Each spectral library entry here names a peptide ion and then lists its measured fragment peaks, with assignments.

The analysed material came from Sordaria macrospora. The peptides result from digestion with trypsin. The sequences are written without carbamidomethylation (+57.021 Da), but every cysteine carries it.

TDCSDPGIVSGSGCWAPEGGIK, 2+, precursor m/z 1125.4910
Masse 1674.782, Int. 4
Masse 1673.818, Int. 55
Masse 1672.826, Int. 40
Masse 1671.804, Int. 10 [y17]
Masse 1576.735, Int. 10
Masse 1575.766, Int. 5
Masse 1405.653, Int. 74
Masse 1404.653, Int. 27 [y14]
Masse 1306.589, Int. 87
Masse 1305.584, Int. 28 [y13]
Masse 1219.559, Int. 36
Masse 1218.560, Int. 13 [y12]
Masse 1163.510, Int. 4
Masse 1162.521, Int. 8
Masse 1076.495, Int. 7
Masse 1075.511, Int. 11
Masse 1073.486, Int. 9
Masse 1062.590, Int. 7
Masse 947.390, Int. 6
Masse 945.398, Int. 16 [b9]
Masse 857.452, Int. 7 [y8]
Masse 846.325, Int. 37 [b8]
Masse 837.410, Int. 6
Masse 733.245, Int. 11 [b7]
Masse 671.370, Int. 27 [y7]
Masse 600.335, Int. 100 [y6]
Masse 579.171, Int. 18 [b5]
Masse 561.158, Int. 13 [b5-H2O]
Masse 484.236, Int. 4
Masse 377.113, Int. 8 [b3]
Masse 374.239, Int. 18 [y4]
Masse 367.235, Int. 9 [internal-PGIV]
Masse 363.097, Int. 20 [internal-DCS]
Masse 345.086, Int. 9 [internal-DCS-H2O]
Masse 339.237, Int. 6
Masse 301.802, Int. 6
Masse 268.166, Int. 18 [internal-PGI]
Masse 240.170, Int. 4
Masse 217.082, Int. 5 [b2]
Masse 155.079, Int. 10
Assignment confidence: confident

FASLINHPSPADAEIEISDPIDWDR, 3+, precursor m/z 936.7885
Masse 1693.822, Int. 5
Masse 1692.801, Int. 4 [b16]
Masse 1563.770, Int. 10 [b15]
Masse 1452.679, Int. 3
Masse 1450.695, Int. 51 [b14]
Masse 1432.684, Int. 7 [b14-H2O]
Masse 1422.688, Int. 3
Masse 1358.652, Int. 8 [y11]
Masse 1321.650, Int. 16 [b13]
Masse 1319.606, Int. 2
Masse 1303.620, Int. 7
Masse 1293.654, Int. 2 [a13]
Masse 1274.595, Int. 3
Masse 1250.609, Int. 18 [b12]
Masse 1245.575, Int. 29 [y10]
Masse 1232.592, Int. 12 [b12-H2O]
Masse 1227.561, Int. 6 [y10-H2O]
Masse 1145.552, Int. 3
Masse 1135.586, Int. 7 [b11]
Masse 1116.530, Int. 32 [y9]
Masse 1103.543, Int. 7
Masse 1032.490, Int. 10
Masse 1003.448, Int. 57 [y8]
Masse 967.495, Int. 6 [b9]
Masse 919.393, Int. 5
Masse 916.415, Int. 22 [y7]
Masse 832.395, Int. 3
Masse 801.386, Int. 100 [y6]
Masse 784.400, Int. 3
Masse 783.410, Int. 5 [b7]
Masse 726.348, Int. 3
Masse 591.250, Int. 7 [y4]
Masse 476.225, Int. 19 [y3]
Masse 401.202, Int. 5 [y6++]
Masse 306.145, Int. 3 [b3]
Masse 290.146, Int. 3 [y2]
Masse 243.133, Int. 8 [internal-EI]
Masse 219.113, Int. 4 [b2]
Masse 215.138, Int. 4 [internal-EI-CO]
Masse 197.123, Int. 3
Assignment confidence: confident